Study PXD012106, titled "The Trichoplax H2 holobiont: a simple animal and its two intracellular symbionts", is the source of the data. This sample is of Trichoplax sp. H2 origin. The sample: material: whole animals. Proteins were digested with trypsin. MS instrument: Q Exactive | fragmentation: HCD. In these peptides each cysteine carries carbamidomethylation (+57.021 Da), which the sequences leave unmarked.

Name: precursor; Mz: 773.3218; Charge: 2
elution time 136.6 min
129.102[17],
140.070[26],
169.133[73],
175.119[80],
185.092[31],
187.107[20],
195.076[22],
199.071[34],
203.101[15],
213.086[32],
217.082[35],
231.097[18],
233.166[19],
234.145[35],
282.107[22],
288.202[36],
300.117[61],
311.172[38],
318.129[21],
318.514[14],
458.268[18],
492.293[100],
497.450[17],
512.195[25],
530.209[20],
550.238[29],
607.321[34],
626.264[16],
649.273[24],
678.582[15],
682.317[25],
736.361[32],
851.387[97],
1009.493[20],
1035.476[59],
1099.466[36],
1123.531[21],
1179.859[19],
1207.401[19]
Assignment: ETSETM(+15.99)DEDGFLR
Conf.: 99%
Not ruled out: nothing close
PTMs: oxidation on M6; Elemental formula: C62H96N16O28S; Monoisotopic mass: 1544.6301 Da; Mass error: -0.7 ppm; Intensity explained: 60%; Cleavages seen: 9 of 12; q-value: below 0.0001; Protein match: 4-coumarate--CoA ligase (TRIADDRAFT_37979, B3S1W0)
Matched peaks: 175.119 [y(1)] | 199.071 [internal SE-H2O] | 203.101 [a(2)] | 213.086 [b(2)-H2O] | 217.082 [internal SE] | 231.097 [b(2)] | 288.202 [y(2)] | 300.117 [b(3)-H2O] | 318.129 [b(3)] | 492.293 [y(4)] | 530.209 [b(5)-H2O] | 550.238 [y(9) 2+] | 607.321 [y(5)] | 649.273 [y(11)-H2O 2+] | 736.361 [y(6)] | 851.387 [y(7)] | 1035.476 [y(9)-CH4SO] | 1099.466 [y(9)]